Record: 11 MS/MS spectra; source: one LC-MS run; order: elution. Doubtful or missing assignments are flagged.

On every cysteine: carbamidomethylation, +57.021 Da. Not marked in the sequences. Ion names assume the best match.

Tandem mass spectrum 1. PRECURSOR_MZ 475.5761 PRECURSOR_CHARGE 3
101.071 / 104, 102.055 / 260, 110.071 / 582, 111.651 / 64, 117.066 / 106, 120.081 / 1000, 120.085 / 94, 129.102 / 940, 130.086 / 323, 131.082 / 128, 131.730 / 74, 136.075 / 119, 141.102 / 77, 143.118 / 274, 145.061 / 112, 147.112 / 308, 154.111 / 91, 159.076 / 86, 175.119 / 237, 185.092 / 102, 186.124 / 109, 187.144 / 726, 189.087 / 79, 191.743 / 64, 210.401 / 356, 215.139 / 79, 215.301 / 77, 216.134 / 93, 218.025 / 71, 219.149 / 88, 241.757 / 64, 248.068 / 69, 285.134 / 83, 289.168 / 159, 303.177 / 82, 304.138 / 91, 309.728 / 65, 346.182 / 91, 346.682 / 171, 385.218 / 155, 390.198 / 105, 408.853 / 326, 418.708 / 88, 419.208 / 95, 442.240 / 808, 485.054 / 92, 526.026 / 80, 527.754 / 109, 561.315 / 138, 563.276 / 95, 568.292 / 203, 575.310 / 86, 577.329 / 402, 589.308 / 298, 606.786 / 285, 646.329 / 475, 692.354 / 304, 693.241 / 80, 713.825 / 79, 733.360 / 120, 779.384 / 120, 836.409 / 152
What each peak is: no ion series assigned
Best candidate: none found

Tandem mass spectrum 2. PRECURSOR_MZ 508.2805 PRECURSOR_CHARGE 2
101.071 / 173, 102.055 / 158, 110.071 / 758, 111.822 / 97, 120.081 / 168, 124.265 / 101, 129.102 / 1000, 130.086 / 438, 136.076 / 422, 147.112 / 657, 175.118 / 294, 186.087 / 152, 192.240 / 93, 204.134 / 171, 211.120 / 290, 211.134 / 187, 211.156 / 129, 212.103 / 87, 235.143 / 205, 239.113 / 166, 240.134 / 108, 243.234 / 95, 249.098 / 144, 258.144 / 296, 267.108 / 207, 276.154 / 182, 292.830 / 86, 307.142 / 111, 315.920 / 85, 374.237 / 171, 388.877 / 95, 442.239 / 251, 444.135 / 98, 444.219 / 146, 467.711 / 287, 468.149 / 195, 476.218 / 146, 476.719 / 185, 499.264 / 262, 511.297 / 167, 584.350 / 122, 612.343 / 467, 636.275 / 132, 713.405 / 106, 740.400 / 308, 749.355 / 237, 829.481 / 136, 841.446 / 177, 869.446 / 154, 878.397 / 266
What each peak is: 147.112 -> y1, 276.154 -> y2, 442.239 -> b4, 499.264 -> b5, 612.343 -> b6, 740.400 -> b7, 869.446 -> b8, 129.102 -> y1-H2O, 130.086 -> y1-NH3, 258.144 -> y2-H2O, 211.120 -> b2-NH3, 584.350 -> a6, 841.446 -> a8, 101.071 -> Imm-Q, 102.055 -> Imm-E
Best candidate: ARVDGLQEK
Probability correct: 0.85
Not ruled out: something else (confidence 0.15)
Elemental formula: C42H74N14O15; Calculated mass: 1014.5458 Da; Mass error: +0.6 ppm; Stretches of unproven order: A1-D4

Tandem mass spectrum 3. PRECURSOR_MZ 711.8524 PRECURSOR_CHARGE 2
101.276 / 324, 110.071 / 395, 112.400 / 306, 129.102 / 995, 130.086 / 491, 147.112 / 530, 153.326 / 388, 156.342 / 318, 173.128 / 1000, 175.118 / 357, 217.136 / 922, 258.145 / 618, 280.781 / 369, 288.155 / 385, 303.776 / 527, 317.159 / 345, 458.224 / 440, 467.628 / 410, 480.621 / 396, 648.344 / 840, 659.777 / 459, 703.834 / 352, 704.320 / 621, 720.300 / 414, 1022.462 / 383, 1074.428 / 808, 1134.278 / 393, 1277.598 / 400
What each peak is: no ion series assigned
Best candidate: none found

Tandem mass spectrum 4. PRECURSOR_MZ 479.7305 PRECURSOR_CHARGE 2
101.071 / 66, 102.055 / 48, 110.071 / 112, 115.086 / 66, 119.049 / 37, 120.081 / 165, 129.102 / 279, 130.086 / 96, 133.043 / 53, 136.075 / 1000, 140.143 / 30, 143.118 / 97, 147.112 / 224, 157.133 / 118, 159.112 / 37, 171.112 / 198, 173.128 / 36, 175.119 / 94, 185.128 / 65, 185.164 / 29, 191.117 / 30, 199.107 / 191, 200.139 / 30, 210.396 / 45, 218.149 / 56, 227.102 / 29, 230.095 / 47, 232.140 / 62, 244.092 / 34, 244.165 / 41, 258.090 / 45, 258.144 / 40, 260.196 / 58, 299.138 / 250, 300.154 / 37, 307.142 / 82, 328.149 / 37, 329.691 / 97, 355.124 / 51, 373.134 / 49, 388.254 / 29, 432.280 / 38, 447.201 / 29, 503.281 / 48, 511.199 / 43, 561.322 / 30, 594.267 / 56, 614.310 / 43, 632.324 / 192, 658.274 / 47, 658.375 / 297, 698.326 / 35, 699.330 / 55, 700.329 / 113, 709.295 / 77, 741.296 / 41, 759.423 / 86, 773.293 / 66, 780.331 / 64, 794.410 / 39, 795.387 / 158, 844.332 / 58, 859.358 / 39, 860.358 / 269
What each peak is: 147.112 -> y1, 260.196 -> y2, 388.254 -> y3, 503.281 -> y4, 632.324 -> y5, 795.387 -> y6, 129.102 -> y1-H2O, 130.086 -> y1-NH3, 614.310 -> y5-H2O, 299.138 -> a2, 355.124 -> internal-EDQ-H2O, 373.134 -> internal-EDQ, 101.071 -> Imm-Q, 102.055 -> Imm-E, 136.075 -> Imm-Y
Best candidate: YYEDQLK
Probability correct: 0.98
Elemental formula: C44H63N9O15; Calculated mass: 957.4444 Da; Mass error: +2.2 ppm; Stretches of unproven order: none
Further peaks fit a co-eluting peptide: TPTPETLAK (2+, m/z 479.27): 199.107 -> b2, 218.149 -> y2, 300.154 -> b3, 432.280 -> y4, 561.322 -> y5, 658.375 -> y6, 759.423 -> y7

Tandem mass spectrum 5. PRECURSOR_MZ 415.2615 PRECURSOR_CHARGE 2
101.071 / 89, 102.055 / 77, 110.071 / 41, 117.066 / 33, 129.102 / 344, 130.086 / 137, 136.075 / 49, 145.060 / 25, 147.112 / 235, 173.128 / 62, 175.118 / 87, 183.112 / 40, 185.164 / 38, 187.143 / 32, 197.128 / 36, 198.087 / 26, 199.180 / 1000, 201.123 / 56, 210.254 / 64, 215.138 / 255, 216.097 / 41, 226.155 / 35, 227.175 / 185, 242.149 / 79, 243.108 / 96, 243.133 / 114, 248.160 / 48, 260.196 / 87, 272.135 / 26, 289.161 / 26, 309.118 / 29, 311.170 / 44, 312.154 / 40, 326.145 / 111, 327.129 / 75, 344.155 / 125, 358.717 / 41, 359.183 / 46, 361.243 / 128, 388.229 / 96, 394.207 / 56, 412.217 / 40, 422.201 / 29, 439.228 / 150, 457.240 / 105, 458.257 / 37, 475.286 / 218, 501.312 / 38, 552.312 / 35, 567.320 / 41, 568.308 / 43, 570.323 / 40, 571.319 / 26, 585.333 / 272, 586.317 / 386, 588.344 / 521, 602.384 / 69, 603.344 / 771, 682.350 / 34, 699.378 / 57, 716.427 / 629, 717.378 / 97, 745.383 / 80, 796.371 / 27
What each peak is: 147.112 -> y1, 260.196 -> y2, 361.243 -> y3, 475.286 -> y4, 603.344 -> y5, 716.427 -> y6, 358.717 -> y6++, 227.175 -> b2, 570.323 -> b5, 129.102 -> y1-H2O, 130.086 -> y1-NH3, 458.257 -> y4-NH3, 585.333 -> y5-H2O, 586.317 -> y5-NH3, 552.312 -> b5-H2O, 199.180 -> a2, 187.143 -> internal-TI-CO, 197.128 -> internal-TI-H2O, 198.087 -> internal-NT-H2O, 215.138 -> internal-TI, 216.097 -> internal-NT, 242.149 -> internal-LQ, 243.108 -> internal-QN, 326.145 -> internal-QNT-H2O, 344.155 -> internal-QNT, 457.240 -> internal-LQNT, 101.071 -> Imm-Q
Best candidate: LLQNTIK
Probability correct: 0.95
Elemental formula: C37H68N10O11; Calculated mass: 828.5069 Da; Mass error: +1.9 ppm; Stretches of unproven order: none

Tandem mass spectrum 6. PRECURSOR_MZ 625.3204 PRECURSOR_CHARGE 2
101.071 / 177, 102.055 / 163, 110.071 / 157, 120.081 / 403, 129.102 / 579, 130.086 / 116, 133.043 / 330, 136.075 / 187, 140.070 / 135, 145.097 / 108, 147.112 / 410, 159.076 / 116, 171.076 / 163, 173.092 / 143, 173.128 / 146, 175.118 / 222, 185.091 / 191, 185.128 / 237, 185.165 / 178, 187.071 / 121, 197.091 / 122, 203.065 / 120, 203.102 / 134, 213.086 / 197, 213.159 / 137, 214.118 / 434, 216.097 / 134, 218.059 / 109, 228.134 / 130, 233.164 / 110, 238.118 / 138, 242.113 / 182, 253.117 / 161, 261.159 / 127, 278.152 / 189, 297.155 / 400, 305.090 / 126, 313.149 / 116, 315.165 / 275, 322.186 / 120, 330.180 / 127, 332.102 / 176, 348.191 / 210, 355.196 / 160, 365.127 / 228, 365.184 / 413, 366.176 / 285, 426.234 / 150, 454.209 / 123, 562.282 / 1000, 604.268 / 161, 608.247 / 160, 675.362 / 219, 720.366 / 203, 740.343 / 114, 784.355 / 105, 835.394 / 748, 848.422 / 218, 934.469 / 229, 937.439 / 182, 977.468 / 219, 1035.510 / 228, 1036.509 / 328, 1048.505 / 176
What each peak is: no ion series assigned
Best candidate: no confident match

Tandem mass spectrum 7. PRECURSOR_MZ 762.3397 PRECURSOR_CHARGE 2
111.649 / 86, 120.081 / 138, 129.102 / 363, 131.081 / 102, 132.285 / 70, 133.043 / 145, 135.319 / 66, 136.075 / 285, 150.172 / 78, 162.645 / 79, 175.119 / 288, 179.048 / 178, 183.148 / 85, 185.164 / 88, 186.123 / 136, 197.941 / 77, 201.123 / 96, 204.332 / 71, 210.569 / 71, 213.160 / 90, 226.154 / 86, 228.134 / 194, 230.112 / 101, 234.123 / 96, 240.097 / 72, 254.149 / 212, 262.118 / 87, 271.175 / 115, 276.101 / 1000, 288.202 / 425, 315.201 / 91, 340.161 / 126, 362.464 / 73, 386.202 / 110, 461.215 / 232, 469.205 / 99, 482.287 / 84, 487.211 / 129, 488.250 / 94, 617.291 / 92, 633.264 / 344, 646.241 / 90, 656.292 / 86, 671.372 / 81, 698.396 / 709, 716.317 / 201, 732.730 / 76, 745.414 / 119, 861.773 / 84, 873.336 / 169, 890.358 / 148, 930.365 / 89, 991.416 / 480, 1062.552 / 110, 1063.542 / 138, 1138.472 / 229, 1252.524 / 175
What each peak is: no ion series assigned
Best candidate: no peptide assigned

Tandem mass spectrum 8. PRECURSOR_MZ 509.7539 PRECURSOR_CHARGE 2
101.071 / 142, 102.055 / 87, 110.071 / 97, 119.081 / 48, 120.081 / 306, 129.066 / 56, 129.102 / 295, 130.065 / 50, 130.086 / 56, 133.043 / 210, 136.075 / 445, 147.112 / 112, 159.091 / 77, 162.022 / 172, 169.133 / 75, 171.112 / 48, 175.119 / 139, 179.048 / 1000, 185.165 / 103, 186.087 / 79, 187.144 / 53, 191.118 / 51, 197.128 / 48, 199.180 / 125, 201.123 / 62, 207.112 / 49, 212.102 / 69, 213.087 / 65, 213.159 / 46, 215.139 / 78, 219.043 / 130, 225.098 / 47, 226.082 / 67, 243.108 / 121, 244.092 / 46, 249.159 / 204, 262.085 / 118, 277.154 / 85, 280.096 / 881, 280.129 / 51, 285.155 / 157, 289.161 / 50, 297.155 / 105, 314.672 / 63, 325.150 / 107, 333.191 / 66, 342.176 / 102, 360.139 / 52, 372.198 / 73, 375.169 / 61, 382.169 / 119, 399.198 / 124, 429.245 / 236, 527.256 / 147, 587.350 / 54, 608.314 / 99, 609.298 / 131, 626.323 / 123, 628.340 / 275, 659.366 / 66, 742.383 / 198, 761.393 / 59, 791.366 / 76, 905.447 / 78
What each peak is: no ion series assigned
Best candidate: unknown

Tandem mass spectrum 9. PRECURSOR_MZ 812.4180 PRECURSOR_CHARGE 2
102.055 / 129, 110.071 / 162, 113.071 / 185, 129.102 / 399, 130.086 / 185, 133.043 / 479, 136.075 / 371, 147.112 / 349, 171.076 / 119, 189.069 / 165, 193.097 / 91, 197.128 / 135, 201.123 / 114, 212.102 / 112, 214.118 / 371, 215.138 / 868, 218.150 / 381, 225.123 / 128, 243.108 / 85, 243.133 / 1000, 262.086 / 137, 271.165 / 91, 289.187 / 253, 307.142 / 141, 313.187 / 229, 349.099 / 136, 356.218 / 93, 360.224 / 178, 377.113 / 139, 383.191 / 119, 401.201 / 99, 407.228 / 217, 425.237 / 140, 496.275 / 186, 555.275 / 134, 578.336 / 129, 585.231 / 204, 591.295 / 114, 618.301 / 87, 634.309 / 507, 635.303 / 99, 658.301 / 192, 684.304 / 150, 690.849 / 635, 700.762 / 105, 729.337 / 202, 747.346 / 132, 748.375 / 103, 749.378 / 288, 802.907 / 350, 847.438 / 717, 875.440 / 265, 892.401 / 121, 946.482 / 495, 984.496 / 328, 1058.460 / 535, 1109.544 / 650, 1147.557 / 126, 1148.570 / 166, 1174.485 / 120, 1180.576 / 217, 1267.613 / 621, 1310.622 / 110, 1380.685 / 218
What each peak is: no ion series assigned
Best candidate: unidentified

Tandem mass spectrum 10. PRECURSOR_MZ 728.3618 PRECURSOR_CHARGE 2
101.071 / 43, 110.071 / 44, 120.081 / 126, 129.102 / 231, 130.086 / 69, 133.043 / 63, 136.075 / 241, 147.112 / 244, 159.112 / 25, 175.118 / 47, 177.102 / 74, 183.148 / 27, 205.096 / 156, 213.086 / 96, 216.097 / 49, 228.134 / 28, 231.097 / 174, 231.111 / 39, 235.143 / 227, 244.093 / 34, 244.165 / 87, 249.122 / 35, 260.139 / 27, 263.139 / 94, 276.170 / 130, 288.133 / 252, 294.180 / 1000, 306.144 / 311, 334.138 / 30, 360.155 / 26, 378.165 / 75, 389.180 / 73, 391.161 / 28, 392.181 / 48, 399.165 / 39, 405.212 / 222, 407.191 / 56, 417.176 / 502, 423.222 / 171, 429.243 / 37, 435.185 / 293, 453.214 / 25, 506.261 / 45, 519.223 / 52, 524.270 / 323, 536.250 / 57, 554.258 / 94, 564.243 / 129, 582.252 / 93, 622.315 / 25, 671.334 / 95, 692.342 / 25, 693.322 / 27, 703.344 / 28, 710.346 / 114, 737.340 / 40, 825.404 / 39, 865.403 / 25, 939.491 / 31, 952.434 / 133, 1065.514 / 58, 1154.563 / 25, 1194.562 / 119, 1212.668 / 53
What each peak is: no ion series assigned
Best candidate: unassigned

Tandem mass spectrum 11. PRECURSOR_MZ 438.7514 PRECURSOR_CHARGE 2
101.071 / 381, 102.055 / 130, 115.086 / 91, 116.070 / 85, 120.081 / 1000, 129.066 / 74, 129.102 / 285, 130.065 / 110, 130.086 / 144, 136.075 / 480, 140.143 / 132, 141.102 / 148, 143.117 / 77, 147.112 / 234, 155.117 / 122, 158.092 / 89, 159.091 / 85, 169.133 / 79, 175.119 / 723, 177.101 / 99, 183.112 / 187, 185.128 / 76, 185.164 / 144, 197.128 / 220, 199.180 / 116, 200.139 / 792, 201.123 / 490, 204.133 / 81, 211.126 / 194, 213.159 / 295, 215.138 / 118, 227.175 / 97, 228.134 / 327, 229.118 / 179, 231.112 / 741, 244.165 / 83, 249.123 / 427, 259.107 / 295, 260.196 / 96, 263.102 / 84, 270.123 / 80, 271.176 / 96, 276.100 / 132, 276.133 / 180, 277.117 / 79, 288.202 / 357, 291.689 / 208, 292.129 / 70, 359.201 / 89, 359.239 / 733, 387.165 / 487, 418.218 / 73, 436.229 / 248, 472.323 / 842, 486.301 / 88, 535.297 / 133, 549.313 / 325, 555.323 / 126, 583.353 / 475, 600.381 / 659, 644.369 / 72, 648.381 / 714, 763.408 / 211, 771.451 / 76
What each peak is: 175.119 -> y1, 288.202 -> y2, 359.239 -> y3, 472.323 -> y4, 600.381 -> y5, 277.117 -> b2, 158.092 -> y1-NH3, 271.176 -> y2-NH3, 583.353 -> y5-NH3, 259.107 -> b2-H2O, 387.165 -> b3-H2O, 102.055 -> a1, 249.123 -> a2, 101.071 -> Imm-Q, 120.081 -> Imm-F
Best candidate: EFQLALR
Probability correct: 0.90
Elemental formula: C40H65N11O11; Calculated mass: 875.4865 Da; Mass error: +2.0 ppm; Stretches of unproven order: E1-F2

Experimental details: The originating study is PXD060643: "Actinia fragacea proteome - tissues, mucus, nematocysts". The sample material stems from Actinia fragacea. Conditions of this sample: material: nematocysts; extract: SDT buffer protein extract, trypsin digest. The digestion used trypsin. Source instrument: Q Exactive HF.